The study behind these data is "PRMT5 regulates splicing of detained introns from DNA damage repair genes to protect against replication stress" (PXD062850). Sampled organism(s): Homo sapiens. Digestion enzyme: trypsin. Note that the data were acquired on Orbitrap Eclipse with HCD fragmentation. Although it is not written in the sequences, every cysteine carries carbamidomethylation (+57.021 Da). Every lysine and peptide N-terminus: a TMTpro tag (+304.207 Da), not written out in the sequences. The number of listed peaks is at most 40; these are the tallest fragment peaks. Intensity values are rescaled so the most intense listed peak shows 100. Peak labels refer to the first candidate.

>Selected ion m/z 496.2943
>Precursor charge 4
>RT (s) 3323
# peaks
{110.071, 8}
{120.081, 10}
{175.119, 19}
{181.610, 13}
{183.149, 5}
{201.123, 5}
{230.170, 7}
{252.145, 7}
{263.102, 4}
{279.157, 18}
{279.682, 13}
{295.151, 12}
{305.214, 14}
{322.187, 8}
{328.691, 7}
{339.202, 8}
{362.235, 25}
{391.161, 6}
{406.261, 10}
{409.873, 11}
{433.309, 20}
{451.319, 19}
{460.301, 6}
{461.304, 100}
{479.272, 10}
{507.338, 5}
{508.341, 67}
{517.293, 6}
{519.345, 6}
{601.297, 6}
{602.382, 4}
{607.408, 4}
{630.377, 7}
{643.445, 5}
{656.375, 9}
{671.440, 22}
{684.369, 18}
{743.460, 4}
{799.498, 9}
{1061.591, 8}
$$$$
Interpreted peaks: y1+ 451.319; y2+ 508.341; y3+ 607.408; b1+ 362.235; b2+ 461.304; b4+ 671.440; b5+ 799.498; b7+ 1061.591; a2+ 433.309; a4+ 643.445; FD internal 263.102; PLQ internal 339.202; QFD internal 391.161; PLQFD internal 601.297; immonium F 120.081; cleaved tag 305.214
Likeliest peptide: GVPLQFDINSVGK [confident]
Mods: only the fixed ones; Precursor mass error: -0.6 ppm; Matched intensity: 60%; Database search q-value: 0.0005; From protein: UAP56-interacting factor (FYTTD1, Q96QD9); Organism: Homo sapiens; Order not shown by the fragments: P3-L4, F6-D7, I8-S10